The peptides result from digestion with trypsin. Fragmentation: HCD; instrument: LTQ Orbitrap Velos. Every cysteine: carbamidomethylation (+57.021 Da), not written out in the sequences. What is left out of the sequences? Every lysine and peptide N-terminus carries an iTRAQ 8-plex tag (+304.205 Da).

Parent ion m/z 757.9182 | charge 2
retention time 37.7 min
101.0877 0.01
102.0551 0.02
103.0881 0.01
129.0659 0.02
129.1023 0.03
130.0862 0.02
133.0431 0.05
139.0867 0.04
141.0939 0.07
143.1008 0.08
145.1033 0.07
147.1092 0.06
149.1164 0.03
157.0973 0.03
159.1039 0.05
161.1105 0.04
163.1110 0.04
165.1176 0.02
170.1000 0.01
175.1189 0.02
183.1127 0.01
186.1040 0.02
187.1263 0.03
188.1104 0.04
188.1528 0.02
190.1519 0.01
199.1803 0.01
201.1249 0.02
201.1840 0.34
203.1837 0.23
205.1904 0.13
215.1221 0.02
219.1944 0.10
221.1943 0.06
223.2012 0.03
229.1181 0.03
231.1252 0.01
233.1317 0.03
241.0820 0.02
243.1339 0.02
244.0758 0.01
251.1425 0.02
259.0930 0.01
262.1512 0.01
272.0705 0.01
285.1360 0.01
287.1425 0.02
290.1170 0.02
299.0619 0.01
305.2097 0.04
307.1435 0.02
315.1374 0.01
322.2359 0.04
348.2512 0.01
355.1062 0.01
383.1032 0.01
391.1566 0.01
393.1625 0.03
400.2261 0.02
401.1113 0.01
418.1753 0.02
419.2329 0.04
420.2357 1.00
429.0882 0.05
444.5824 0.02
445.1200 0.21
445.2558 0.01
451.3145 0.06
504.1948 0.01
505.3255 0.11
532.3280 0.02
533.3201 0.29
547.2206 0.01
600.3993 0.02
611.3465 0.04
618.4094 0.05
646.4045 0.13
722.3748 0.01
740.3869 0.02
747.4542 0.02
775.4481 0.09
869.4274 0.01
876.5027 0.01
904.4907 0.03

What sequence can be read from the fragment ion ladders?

The neutral mass calculated from the precursor m/z 757.9182 and charge 2+ is 1513.822 Da.

y ladder from the C-terminus, baseline water + proton = 19.018:
y1 451.3145: +432.2967 = K(+304.21)
y2 611.3465: +160.0320 = C(+57.02)
y3 740.3869: +129.0404 = E
y4 869.4274: +129.0405 = E
How far from the last y ion to MH+? 645.40 = a gap, left open

b series, N-terminal end first, starting from the mass of a proton (1.007):
b1 420.2357: +419.2284 = D with the terminal +304.21
b2 533.3201: +113.0844 = L/I
b3 646.4045: +113.0844 = L/I
b4 775.4481: +129.0436 = E
b5 904.4907: +129.0426 = E
MH+ - H2O - last b ion: 592.33 = tentatively C(+57.02) + K(+304.21), order unknown

The sequence assigned to this spectrum is DLLEECK, and its computed mass is 1513.827 Da. Telling L from I takes more than these masses.

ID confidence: 99%
Assignments: imm(E) at 102.0551 | imm(C(cam)) at 133.0431 | int. EE-H2O at 241.0820 | int. LE at 243.1339 | int. EE at 259.0930 | whole tag at 305.2097 | b1 at 420.2357 | y1 at 451.3145 | a2 at 505.3255 | b2 at 533.3201 | y2 at 611.3465 | a3 at 618.4094 | b3 at 646.4045 | y3-H2O at 722.3748 | y3 at 740.3869 | a4 at 747.4542 | b4 at 775.4481 | y4 at 869.4274 | a5 at 876.5027 | b5 at 904.4907